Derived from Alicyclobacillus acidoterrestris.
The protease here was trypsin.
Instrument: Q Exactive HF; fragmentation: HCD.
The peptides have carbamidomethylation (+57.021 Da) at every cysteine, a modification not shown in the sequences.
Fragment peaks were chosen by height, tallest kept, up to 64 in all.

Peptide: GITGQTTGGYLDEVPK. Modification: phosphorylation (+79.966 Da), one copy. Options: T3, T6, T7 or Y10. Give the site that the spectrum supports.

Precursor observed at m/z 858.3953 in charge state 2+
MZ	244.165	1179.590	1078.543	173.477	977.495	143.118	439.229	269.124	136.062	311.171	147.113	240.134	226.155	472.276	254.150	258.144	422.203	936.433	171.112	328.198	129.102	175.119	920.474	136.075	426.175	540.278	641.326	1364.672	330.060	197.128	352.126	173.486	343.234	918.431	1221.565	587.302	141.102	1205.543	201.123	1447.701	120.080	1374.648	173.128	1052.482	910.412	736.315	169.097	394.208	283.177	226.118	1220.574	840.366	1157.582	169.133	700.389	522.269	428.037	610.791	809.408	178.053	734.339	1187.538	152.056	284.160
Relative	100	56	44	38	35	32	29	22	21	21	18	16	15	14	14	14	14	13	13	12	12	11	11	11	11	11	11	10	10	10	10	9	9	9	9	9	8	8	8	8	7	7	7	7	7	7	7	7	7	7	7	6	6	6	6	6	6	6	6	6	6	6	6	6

T3 is the site: GIT(ph)GQTTGGYLDEVPK. T3, not T6, is consistent with b3+ at 352.126, y11+ at 1179.590 and y13+ at 1364.672. A modification at T3 accounts for y10+ at 1078.543, y11+ at 1179.590 and y13+ at 1364.672, whereas one at T7 does not. T3 fits y9+ at 977.495, y10+ at 1078.543 and y11+ at 1179.590; the alternative, Y10, fails to.

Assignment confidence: 99%
Peaks accounted for: y1-H2O+ at 129.102, immonium Y at 136.075, a2+ at 143.118, y1+ at 147.113, int(VP-CO) at 169.133, b2+ at 171.112, int(VP) at 197.128, y2-H2O+ at 226.155, y2+ at 244.165, b3-H3PO4+ at 254.150, b4-H3PO4+ at 311.171, y3+ at 343.234, b3+ at 352.126, b5-H3PO4+ at 439.229, y4+ at 472.276, b6-H3PO4+ at 540.278, y5+ at 587.302, b7-H3PO4+ at 641.326, y6+ at 700.389, parent-H3PO4++ at 809.408, b10-H3PO4+ at 918.431, y8+ at 920.474, y9+ at 977.495, y10+ at 1078.543, y11+ at 1179.590, y13+ at 1364.672, b14-H3PO4+ at 1374.648, y14-H3PO4+ at 1447.701